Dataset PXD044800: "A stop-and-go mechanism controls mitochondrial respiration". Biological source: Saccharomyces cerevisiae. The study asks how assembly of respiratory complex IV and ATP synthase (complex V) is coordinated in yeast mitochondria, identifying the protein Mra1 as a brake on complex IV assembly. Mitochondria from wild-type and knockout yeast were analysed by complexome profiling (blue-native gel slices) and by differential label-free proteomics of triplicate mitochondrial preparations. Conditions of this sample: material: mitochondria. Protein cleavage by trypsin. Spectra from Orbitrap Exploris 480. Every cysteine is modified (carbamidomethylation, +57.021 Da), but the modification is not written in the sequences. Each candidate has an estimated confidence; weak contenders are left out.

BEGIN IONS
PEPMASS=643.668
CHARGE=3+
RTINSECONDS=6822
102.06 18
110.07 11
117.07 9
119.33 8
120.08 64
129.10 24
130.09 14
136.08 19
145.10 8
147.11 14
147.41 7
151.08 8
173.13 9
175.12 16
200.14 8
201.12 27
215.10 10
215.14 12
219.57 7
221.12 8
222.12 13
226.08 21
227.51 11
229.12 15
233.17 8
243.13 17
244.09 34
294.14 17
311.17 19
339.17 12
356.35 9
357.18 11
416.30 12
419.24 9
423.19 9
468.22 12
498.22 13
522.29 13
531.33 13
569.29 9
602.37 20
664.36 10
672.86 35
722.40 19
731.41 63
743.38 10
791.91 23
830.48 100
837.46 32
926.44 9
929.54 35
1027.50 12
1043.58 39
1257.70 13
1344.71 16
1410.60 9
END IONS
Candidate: no reliable match